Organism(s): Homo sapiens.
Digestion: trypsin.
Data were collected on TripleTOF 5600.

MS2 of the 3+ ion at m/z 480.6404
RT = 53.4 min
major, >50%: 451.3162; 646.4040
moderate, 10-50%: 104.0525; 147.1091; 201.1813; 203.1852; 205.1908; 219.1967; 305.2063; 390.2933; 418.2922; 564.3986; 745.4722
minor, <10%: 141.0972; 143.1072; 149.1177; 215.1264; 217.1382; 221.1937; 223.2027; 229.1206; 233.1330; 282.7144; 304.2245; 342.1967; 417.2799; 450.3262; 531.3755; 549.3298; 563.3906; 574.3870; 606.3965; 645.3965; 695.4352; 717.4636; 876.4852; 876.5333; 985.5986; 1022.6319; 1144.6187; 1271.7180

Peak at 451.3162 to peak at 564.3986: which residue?
The step is 113.0824; leucine or isoleucine (L/I) has residue mass 113.0841 and matches it.

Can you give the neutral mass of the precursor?
Neutral mass: 1438.899 Da; formula: (m/z − 1.00728) × 3.

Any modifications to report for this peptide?
Yes, it bears an iTRAQ 8-plex tag on the N-terminus and an iTRAQ 8-plex tag on K7.

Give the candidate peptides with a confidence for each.
[iTRAQ8plex]-ILDVMLK[iTRAQ8plex], 0.99

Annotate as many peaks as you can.
104.0525 imm(M), 390.2933 a1, 418.2922 b1, 451.3162 y1, 531.3755 b2, 564.3986 y2, 646.4040 b3, 695.4352 y3, 745.4722 b4, 876.5333 b5, 1022.6319 y6

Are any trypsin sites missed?
There are none.

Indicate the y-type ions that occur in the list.
y1, y2, y3 and y6.